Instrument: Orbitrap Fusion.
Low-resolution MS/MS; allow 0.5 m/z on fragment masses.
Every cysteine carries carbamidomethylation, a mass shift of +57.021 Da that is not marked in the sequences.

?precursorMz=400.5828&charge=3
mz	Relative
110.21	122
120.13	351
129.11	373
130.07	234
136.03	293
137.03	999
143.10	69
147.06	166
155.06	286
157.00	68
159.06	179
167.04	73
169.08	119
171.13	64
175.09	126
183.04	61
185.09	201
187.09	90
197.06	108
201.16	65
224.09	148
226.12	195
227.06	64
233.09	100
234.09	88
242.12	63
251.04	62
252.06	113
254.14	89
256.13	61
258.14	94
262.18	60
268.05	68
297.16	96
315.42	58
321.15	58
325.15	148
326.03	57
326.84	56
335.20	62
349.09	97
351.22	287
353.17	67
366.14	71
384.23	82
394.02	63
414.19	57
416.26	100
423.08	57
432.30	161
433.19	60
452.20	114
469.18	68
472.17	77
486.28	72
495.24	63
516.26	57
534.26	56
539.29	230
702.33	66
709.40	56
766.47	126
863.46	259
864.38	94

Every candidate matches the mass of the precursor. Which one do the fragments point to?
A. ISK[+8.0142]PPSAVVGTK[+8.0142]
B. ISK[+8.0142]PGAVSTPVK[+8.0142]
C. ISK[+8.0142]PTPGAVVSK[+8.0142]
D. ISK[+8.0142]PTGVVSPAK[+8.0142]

ISK[+8.0142]PGAVSTPVK[+8.0142], labeled B. Matched b and y ions per candidate: 9 for A, 12 for B, 10 for C and 9 for D.

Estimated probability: 99%
Fragment annotation: 155.06 [y1]; 254.14 [y2]; 351.22 [y3]; 452.20 [y4]; 539.29 [y5]; 709.40 [y7]; 766.47 [y8]; 863.46 [y9]; 432.30 [y9++]; 201.16 [b2]; 169.08 [b3++]; 137.03 [y1-H2O]; 183.04 [b2-H2O]; 416.26 [b4-H2O or b9-H2O++]; 864.38 [y9 isotope]